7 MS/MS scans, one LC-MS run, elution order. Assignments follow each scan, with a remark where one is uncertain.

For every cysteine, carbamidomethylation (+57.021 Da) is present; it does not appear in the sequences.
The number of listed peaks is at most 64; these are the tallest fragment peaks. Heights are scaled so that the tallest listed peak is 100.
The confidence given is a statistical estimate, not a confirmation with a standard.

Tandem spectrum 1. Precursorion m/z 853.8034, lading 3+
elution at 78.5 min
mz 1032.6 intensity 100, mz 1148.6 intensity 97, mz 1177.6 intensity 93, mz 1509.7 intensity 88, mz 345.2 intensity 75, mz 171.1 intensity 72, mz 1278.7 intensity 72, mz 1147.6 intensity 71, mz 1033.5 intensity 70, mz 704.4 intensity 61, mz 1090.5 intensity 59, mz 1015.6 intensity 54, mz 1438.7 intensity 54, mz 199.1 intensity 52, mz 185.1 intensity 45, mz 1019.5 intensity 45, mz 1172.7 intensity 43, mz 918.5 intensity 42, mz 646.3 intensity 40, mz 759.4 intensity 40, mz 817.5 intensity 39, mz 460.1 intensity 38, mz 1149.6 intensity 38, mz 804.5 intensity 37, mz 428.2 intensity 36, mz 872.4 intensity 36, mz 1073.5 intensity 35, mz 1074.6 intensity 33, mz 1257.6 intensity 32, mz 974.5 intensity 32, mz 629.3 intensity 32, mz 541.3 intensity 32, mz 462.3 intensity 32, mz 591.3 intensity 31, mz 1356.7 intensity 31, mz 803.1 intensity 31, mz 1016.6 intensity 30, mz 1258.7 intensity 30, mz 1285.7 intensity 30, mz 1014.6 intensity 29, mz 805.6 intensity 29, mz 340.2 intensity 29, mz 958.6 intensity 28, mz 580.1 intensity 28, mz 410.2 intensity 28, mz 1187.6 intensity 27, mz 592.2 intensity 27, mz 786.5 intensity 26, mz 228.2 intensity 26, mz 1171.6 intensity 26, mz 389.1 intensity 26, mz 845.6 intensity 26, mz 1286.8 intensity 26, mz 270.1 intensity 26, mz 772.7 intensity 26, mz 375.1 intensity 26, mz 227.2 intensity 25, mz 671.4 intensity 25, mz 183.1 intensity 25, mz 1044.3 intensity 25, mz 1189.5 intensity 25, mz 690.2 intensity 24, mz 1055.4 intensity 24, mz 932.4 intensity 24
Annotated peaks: y3 375.1; y4 462.3; y5 591.3; y6 704.4; y7 817.5; y8 918.5; y9 1033.5; y10 1189.5; b7 759.4; b9 974.5; b10 1073.5; b12 1257.6; b12^2 629.3; b16^2 872.4; y11-17 1285.7; b2-18 183.1; b10-18 1055.4; b12 isotope 1258.7; y11-17 isotope 1286.8
Peptide: LSVTDDKNTVLALRN(deam)TLIESDLK (confidence 0.85)
Elemental formula: C110H191N29O40
Theoretical neutral mass: 2558.3803 Da
Species: Homo sapiens
Stretches of unproven order: L1-K7, N8-T9, L11-A12, D21-K23

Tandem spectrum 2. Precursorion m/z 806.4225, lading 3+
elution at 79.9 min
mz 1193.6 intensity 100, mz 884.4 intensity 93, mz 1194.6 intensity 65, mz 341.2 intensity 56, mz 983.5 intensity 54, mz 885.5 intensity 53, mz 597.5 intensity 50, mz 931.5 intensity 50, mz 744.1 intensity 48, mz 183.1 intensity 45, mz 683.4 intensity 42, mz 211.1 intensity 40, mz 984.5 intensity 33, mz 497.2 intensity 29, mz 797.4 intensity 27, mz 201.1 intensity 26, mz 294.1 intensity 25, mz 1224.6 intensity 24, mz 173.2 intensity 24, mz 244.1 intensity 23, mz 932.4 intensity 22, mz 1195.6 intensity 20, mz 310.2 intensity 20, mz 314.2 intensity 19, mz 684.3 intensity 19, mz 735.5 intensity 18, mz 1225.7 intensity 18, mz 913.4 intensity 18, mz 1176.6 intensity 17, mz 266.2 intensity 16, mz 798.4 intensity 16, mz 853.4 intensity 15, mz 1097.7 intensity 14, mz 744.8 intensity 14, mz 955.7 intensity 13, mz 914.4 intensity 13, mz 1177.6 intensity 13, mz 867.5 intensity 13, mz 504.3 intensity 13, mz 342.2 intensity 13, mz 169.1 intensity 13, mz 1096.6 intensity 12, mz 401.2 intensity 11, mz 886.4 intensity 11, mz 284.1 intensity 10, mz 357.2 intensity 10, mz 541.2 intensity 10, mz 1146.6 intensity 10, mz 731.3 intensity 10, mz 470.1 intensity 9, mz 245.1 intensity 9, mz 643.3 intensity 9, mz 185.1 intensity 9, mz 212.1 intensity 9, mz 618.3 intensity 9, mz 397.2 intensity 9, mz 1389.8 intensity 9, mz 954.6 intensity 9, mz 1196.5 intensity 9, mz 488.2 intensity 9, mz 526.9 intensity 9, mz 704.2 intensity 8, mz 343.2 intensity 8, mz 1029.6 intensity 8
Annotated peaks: y2 244.1; y3 341.2; y4 497.2; y5 683.4; y6 797.4; y7 884.4; y8 983.5; y9 1096.6; y10 1193.6; y10^2 597.5; y12 1389.8; y13^2 744.1; b2 201.1; b3 314.2; b4 401.2; b5 488.2; b9 931.5; b12 1224.6; y10-17 1176.6; b2-18 183.1; b5-18 470.1; b9-18 913.4; a2 173.2; y5 isotope 684.3; y6 isotope 798.4; y7 isotope 885.5; b9 isotope 932.4; y8 isotope 984.5; y10-17 isotope 1177.6; y10 isotope 1194.6; b12 isotope 1225.7
Peptide: SLLSSAENEPPVPLVSNWRPPQ (confidence 0.99)
Elemental formula: C108H169N29O34
Theoretical neutral mass: 2416.2387 Da
Species: Homo sapiens
Stretches of unproven order: S1-L2, A6-E9, P11-V12, P21-Q22

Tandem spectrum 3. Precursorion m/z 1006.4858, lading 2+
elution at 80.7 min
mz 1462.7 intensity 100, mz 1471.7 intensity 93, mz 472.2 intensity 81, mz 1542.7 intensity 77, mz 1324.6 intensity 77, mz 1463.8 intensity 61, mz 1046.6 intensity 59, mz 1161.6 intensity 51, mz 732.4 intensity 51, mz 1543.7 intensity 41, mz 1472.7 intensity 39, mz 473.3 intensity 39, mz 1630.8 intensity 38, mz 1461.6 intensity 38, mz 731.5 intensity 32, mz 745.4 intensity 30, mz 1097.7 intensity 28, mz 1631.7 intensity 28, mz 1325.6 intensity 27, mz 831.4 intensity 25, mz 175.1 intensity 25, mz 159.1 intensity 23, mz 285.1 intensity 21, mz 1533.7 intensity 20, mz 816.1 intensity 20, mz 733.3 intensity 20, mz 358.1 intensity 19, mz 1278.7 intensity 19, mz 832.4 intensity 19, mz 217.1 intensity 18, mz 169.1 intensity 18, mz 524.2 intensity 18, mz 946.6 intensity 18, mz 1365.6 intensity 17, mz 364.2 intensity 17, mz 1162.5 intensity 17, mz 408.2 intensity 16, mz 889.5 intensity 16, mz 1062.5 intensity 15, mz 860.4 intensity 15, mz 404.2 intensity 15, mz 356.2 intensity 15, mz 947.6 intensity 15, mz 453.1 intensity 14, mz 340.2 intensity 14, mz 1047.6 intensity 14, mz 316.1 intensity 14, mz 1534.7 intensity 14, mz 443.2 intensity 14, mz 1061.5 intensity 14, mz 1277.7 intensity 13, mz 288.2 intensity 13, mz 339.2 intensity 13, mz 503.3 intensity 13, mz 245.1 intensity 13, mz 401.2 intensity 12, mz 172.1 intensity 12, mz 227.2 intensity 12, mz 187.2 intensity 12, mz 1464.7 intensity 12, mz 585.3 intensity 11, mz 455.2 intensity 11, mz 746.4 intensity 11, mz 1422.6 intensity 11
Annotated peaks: no assignments
Peptide: none found

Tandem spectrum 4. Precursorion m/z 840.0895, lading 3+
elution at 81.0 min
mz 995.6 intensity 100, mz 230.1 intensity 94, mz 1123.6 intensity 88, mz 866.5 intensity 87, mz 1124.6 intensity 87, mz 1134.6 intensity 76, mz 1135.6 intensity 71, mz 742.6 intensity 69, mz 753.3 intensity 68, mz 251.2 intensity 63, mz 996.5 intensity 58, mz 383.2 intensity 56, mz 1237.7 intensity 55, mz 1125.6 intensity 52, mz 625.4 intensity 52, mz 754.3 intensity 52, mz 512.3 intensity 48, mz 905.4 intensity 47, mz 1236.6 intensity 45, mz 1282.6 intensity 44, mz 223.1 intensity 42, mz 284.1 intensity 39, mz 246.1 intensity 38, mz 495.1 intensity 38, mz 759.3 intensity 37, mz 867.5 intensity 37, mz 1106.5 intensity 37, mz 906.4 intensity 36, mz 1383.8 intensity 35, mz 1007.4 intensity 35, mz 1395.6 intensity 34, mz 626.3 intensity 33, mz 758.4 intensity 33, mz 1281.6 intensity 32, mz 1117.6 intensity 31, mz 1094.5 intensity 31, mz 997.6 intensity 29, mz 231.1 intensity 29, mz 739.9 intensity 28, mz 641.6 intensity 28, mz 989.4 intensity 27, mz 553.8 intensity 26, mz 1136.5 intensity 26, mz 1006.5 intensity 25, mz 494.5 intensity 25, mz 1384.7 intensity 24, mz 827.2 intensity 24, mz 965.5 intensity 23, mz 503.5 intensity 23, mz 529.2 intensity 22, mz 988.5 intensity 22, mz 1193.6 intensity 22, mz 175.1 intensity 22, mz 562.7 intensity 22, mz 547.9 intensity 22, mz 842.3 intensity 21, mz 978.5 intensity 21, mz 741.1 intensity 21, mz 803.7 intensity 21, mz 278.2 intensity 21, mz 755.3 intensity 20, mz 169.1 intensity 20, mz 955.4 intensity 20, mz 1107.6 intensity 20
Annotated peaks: y1 175.1; y2 246.1; y3 383.2; y4 512.3; y5 625.4; y6 753.3; y7 866.5; y8 995.6; y9 1123.6; y10 1236.6; y11 1383.8; b2 251.2; b6 758.4; b7 905.4; b8 1006.5; b10 1281.6; b10^2 641.6; b8-18 988.5; b8-17 989.4; a2 223.1; y8-17 or a8 978.5; y7 isotope 867.5; y8 isotope 996.5; y11 isotope 1384.7
Peptide: HLNYTEFTQFLQELQLEHAR as its M+1 isotope (confidence 0.75); alternatively HLN(deam)YTEFTQFLQELQLEHAR (confidence 0.10)
Species: Homo sapiens

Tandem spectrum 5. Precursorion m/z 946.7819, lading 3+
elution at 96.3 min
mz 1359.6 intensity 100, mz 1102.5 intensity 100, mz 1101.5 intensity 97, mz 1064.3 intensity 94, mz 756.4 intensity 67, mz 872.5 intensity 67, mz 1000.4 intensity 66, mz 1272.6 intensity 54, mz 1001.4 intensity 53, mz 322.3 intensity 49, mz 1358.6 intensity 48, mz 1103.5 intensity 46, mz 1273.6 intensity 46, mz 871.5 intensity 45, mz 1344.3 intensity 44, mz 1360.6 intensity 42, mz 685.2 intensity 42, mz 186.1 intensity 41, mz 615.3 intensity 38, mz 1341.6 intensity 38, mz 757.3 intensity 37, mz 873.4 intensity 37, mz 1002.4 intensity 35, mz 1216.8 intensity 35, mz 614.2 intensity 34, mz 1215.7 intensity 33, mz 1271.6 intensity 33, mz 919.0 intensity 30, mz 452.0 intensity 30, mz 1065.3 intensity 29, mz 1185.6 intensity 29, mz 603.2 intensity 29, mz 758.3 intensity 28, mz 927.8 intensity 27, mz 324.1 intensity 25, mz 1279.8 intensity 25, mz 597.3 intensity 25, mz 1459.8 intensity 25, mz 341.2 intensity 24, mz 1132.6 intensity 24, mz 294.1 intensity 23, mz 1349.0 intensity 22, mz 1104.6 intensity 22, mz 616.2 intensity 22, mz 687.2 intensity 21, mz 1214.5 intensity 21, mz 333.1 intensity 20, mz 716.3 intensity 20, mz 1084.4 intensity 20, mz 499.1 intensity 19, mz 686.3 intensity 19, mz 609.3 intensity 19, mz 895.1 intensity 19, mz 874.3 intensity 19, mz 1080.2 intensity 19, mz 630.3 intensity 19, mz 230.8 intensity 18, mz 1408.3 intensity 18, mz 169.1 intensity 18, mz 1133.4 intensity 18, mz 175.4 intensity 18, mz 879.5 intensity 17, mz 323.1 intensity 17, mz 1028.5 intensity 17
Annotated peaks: y2 322.3; y4 614.2; y5 685.2; y6 756.4; y7 871.5; y8 1000.4; y9 1101.5; y10 1214.5; y11 1271.6; y12 1358.6; b2 186.1; b3 333.1; b6^2 324.1; b10 1132.6; y4-17 597.3; y9-17 1084.4; b2-17 169.1; b6-17 630.3; b8-17 872.5; y5 isotope 686.3; y6 isotope 757.3; b8-17 isotope 873.4; y8 isotope 1001.4; b10 isotope 1133.4
Peptide: ANFSNILENEFTVSGLTEDAAYEFR as its M+1 isotope (confidence 0.85)
Elemental formula: C126H185N31O44
Theoretical neutral mass: 2836.3192 Da
Species: Homo sapiens
Stretches of unproven order: A1-N2, S4-I6, L7-E10, F11-V13, Y22-E23, F24-R25

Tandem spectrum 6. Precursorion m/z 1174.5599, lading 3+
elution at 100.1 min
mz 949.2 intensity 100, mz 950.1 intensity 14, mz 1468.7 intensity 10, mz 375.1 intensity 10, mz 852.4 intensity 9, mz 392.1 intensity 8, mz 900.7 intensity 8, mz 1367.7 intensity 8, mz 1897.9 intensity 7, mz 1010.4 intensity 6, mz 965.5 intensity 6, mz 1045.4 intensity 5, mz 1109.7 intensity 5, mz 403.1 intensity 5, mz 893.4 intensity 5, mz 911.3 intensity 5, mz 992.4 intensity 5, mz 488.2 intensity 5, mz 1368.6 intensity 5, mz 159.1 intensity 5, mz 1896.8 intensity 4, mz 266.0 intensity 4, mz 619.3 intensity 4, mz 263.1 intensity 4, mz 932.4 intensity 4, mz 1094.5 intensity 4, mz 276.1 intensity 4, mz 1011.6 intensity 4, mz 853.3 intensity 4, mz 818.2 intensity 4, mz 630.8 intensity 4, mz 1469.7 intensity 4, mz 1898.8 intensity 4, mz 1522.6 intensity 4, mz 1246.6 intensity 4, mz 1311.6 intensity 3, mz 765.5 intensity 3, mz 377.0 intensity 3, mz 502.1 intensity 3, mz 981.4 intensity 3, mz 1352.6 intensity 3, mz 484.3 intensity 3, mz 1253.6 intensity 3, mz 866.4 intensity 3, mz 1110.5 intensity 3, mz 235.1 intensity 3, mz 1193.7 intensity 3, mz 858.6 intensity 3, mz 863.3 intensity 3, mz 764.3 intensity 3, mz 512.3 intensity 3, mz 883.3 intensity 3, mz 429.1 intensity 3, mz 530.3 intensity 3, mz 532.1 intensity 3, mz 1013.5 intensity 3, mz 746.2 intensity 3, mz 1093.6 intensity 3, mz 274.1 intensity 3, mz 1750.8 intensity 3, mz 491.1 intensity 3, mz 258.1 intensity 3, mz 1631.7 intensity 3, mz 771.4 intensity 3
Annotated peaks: y2 276.1; y4 488.2; y6 765.5; y7 852.4; y8 965.5; y9 1093.6; y10 1253.6; y12 1367.7; y13 1468.7; y14 1631.7; y17 1896.8; y17^2 949.2; y18^2 1013.5; b2 263.1; b3 392.1; b4 491.1; b7 764.3; b8 911.3; b9 1010.4; y2-18 258.1; b7-18 746.2; b8-18 893.4; b9-18 992.4; a2 235.1; a8 883.3; y3 or b3-17 375.1; imm(W) 159.1; y7 isotope 853.3; b9 isotope 1011.6; y12 isotope 1368.6; y13 isotope 1469.7
Peptide: FDEVSADFVVISWEPPAYTGGCQISNYIVEK as its M+1 isotope (confidence 0.90)
Elemental formula: C161H234N36O51S
Theoretical neutral mass: 3519.6544 Da
Species: Homo sapiens
Stretches of unproven order: F1-D2, S5-D7, V10-W13, P15-A17, N26-Y27, I28-V29, E30-K31

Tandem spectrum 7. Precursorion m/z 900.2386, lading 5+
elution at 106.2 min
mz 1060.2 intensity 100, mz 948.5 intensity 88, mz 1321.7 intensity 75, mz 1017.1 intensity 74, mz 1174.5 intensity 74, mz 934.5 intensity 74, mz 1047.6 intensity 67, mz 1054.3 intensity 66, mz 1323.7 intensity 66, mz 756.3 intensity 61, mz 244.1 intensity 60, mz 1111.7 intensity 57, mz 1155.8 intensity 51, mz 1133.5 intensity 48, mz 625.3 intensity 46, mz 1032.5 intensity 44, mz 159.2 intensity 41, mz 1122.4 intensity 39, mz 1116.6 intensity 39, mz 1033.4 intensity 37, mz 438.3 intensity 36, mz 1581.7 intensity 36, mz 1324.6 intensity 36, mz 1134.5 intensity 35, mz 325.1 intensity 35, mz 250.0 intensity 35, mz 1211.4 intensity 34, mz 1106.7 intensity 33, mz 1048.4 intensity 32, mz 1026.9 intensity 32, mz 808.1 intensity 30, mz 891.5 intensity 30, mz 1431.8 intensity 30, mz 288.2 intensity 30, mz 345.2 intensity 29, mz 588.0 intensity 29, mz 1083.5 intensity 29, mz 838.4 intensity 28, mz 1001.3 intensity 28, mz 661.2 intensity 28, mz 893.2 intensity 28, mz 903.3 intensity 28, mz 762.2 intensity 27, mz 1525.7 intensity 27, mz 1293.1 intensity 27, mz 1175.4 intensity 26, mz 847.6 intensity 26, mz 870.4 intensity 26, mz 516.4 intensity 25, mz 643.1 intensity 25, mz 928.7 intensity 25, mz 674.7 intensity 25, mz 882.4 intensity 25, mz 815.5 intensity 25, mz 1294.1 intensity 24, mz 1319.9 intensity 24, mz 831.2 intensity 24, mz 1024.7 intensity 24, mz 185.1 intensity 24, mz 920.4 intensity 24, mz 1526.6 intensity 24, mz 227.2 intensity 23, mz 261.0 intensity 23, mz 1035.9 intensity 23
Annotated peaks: y7 891.5; y9 1111.7; y11 1323.7; y13 1525.7; y17^2 1001.3; y20^3 762.2; y21^2 1211.4; y21^3 808.1; y27^3 1017.1; y28^3 1060.2; y30^3 1155.8; b5 625.3; b6 756.3; b7 903.3; b8 1032.5; b9 1133.5; b24^3 948.5; imm(W) 159.2; b9 isotope 1134.5; y11 isotope 1324.6; y13 isotope 1526.6
Peptide: LRPEEMFETWEDDLNGIHIVAFAEKSDPDGYEFLEILK as its M+1 isotope (confidence 0.75); alternatively LRPEEMFETWEDDLN(deam)GIHIVAFAEKSDPDGYEFLEILK (confidence 0.20)
Species: Homo sapiens

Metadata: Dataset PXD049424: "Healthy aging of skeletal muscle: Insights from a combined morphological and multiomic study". Sample source (organism): Homo sapiens. Conditions of this sample: material: skeletal muscle biopsy; clinical group: healthy (no neuromuscular disorder); extract: whole tissue protein lysate, tryptic digest. The sample was digested using trypsin. The peptide ions were fragmented by HCD; the mass spectrometer was Orbitrap Fusion Lumos. The fragment scans are low resolution (about ±0.5 m/z).